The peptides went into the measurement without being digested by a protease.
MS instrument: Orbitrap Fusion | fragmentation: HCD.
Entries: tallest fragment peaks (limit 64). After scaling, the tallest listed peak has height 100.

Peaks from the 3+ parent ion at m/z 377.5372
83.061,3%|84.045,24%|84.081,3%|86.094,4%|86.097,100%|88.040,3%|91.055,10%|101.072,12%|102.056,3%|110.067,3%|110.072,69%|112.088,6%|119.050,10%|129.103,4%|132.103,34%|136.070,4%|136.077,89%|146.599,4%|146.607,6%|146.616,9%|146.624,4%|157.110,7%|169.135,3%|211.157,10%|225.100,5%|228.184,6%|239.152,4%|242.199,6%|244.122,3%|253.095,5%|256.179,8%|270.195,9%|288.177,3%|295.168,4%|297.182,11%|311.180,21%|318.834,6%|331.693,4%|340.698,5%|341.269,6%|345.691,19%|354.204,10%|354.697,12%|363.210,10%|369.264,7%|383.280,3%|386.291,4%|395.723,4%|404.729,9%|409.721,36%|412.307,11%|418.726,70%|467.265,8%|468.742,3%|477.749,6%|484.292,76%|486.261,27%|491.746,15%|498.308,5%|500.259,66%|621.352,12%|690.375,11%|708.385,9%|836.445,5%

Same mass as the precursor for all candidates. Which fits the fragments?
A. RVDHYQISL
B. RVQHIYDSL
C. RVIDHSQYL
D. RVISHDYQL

Candidate C.

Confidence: firm
Assigned peaks: 84.045 = imm. Q-NH3; 86.097 = imm. L/I; 88.040 = imm. D; 101.072 = imm. Q; 110.072 = imm. H; 112.088 = imm. R-NH3; 132.103 = y1; 136.077 = imm. Y; 225.100 = internal-HS; 228.184 = a2; 239.152 = b2-NH3; 253.095 = internal-DH; 256.179 = b2; 295.168 = y2; 311.180 = b5(2+); 341.269 = a3; 345.691 = b6-H2O(2+); 354.697 = b6(2+); 369.264 = b3; 409.721 = b7-H2O(2+); 418.726 = b7(2+); 467.265 = b4-NH3; 484.292 = b4; 491.746 = b8-NH3(2+); 500.259 = b8(2+); 621.352 = b5; 690.375 = b6-H2O; 708.385 = b6; 836.445 = b7